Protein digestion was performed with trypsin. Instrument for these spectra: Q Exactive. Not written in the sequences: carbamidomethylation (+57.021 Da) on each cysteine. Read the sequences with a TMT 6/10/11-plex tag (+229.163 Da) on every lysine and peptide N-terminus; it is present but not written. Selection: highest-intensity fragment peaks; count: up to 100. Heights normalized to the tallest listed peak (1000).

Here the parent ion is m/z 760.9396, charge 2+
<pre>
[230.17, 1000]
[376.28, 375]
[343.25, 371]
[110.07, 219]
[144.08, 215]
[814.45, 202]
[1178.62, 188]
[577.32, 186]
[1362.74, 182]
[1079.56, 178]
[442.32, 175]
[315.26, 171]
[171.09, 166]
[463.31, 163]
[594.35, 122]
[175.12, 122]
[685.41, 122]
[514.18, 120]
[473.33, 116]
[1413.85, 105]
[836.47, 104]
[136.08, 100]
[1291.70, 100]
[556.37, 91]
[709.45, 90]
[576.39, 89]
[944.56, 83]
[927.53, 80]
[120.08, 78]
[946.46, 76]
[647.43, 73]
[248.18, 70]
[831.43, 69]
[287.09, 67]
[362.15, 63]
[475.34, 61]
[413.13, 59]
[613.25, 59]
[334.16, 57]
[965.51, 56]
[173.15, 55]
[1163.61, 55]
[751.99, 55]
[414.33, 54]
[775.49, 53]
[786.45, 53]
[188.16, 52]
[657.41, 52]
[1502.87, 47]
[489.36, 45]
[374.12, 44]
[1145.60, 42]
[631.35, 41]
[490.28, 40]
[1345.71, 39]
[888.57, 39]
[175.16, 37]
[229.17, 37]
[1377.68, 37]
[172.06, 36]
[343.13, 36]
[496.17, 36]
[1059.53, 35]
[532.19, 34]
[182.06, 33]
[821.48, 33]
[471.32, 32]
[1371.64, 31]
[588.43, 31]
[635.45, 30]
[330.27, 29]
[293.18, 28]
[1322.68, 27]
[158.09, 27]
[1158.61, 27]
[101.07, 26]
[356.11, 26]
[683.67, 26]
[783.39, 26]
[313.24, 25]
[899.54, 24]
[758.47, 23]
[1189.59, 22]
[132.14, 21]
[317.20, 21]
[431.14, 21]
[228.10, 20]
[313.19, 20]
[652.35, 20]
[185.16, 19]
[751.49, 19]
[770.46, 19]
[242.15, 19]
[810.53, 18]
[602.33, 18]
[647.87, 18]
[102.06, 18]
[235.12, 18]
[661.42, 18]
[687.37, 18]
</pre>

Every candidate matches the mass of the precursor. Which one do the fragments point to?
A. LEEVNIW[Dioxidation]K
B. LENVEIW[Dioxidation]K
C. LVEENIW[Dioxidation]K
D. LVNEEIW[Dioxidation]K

Answer: D
In terms of matched b and y ions, the counts are 8 for A, 9 for B, 10 for C and 13 for D.

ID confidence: 0.90
Explained peaks: 102.06 [imm(E)], 230.17 [intact tag], 315.26 [a1], 343.25 [b1], 376.28 [y1], 414.33 [a2], 442.32 [b2], 556.37 [b3], 577.32 [y2-NH3], 594.35 [y2], 657.41 [a4], 685.41 [b4], 786.45 [a5], 814.45 [b5], 836.47 [y4], 899.54 [a6], 927.53 [b6], 965.51 [y5], 1079.56 [y6], 1145.60 [b7], 1178.62 [y7]